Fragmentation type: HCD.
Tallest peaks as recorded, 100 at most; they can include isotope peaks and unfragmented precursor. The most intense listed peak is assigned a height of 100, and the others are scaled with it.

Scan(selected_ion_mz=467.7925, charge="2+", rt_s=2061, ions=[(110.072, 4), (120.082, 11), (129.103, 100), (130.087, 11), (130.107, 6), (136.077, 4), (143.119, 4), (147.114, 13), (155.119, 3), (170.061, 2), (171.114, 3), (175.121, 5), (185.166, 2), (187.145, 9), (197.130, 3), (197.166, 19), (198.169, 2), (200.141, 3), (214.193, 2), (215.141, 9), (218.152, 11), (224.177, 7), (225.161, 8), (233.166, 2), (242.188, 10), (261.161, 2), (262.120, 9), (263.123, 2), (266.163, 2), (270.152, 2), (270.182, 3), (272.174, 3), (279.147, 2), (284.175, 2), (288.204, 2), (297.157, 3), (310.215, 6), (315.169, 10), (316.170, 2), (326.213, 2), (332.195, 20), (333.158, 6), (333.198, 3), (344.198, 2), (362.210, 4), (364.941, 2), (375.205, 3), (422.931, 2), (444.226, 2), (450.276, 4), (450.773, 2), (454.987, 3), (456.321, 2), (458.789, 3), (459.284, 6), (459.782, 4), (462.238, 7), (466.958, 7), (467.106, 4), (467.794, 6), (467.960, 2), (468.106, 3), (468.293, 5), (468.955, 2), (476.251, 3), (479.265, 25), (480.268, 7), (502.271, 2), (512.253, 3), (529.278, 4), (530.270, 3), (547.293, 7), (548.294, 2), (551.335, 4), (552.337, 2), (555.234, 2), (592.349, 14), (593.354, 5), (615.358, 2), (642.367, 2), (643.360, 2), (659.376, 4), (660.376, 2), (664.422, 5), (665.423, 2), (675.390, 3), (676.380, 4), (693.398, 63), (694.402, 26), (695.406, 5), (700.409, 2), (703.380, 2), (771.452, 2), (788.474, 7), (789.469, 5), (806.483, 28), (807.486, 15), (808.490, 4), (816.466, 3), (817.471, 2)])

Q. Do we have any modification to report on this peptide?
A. No, nothing to report.

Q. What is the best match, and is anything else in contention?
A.
* KLTLFNAK (confidence 99%)

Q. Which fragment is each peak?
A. 120.082 [immonium F]; 129.103 [y1-18]; 130.087 [y1-17]; 130.107 [y1-18 isotope]; 147.114 [y1]; 187.145 [internal LT-28]; 197.130 [internal LT-18]; 200.141 [y2-18]; 214.193 [a2]; 215.141 [internal LT]; 218.152 [y2]; 224.177 [b2-18]; 225.161 [b2-17]; 233.166 [internal LF-28]; 242.188 [b2]; 261.161 [internal LF]; 262.120 [internal FN]; 263.123 [internal FN isotope]; 315.169 [y3-17]; 316.170 [y3-17 isotope]; 326.213 [b3-17]; 332.195 [y3]; 333.158 [internal FNA]; 333.198 [y3 isotope]; 344.198 [internal TLF-18]; 362.210 [internal TLF]; 375.205 [internal LFN]; 456.321 [b4]; 458.789 [p-18^2+]; 459.284 [p-17^2+]; 459.782 [p-17^2+ isotope]; 462.238 [y4-17]; 467.794 [p^2+]; 468.293 [p^2+ isotope]; 476.251 [internal TLFN]; 479.265 [y4]; 480.268 [y4 isotope]; 592.349 [y5]; 593.354 [y5 isotope]; 675.390 [y6-18]; 693.398 [y6]; 694.402 [y6 isotope]; 695.406 [y6 2nd isotope]; 700.409 [b6-17]; 771.452 [b7-17]; 788.474 [b7]; 806.483 [y7]; 807.486 [y7 isotope]; 808.490 [y7 2nd isotope]

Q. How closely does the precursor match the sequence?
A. Expected m/z 467.7897; deviation +6.1 ppm.

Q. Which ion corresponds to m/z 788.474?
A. The ion b7 gives the peak at m/z 788.474; it corresponds to the first 7 residues (KLTLFNA), charge 1+.

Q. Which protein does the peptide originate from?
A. Mimecan (OGN, P20774), residues 188 to 195.

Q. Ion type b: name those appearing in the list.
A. b2, b4 and b7.